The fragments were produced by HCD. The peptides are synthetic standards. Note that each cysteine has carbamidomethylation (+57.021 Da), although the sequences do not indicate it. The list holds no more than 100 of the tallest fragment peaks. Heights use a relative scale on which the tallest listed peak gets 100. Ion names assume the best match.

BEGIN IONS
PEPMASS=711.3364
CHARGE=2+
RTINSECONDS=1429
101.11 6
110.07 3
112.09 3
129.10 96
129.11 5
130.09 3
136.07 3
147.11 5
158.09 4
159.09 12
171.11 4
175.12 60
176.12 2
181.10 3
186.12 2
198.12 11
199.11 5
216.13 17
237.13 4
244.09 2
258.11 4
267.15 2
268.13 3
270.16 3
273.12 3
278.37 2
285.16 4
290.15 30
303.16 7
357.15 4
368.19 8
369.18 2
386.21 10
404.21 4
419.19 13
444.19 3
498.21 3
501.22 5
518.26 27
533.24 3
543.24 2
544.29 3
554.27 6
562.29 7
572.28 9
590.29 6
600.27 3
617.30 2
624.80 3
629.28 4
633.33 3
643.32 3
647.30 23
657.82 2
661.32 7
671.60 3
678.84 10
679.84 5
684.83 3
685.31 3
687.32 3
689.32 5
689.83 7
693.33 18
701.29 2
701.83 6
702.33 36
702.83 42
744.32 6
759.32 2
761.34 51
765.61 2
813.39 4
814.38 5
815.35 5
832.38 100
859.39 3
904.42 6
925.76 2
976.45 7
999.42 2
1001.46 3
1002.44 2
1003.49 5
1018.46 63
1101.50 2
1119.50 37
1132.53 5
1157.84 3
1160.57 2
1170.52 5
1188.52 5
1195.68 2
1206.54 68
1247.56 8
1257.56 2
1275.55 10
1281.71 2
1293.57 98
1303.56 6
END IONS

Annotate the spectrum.
y1 +R: 175.12
y2 +D: 290.15
y3 +E: 419.19
y4 +V: 518.26
y5 +E: 647.30
y6 +N: 761.34
y7 +A: 832.38
y8 +W: 1018.46
y9 +T: 1119.50
y10 +S: 1206.54
y11 +S: 1293.57
b2 +KS: 216.13
b3 +S: 303.16
b4 +T: 404.21
b5 +W: 590.29
b8 +ANE: 904.42
b9 +V: 1003.49
b10 +E: 1132.53
b11 +D: 1247.56
y1-17: 158.09
y2-17: 273.12
y5-18: 629.28
y6-17: 744.32
y7-17: 815.35
y9-18: 1101.50
y10-18: 1188.52
y11-18: 1275.55
b2-18: 198.12
b2-17: 199.11
b3-18: 285.16
b4-18: 386.21
b5-18: 572.28
b6-18: 643.32
a1: 101.11
a5: 562.29
precursor-18(2+): 702.33
precursor-17(2+): 702.83
NE internal: 244.09
imm R-17: 112.09
imm R: 129.11
imm W: 159.09

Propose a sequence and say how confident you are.
KSSTWANEVEDR 99%

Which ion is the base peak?
m/z 832.38 is due to y7, that is, the last 7 residues (ANEVEDR), charge 1+.

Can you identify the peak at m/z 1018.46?
Assignment for m/z 1018.46: y8, i.e. the last 8 residues (WANEVEDR), charge 1+.

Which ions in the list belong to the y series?
y1, y2, y3, y4, y5, y6, y7, y8, y9, y10 and y11.

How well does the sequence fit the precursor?
That is an error of 0.0 ppm, since the calculated m/z is 711.3364.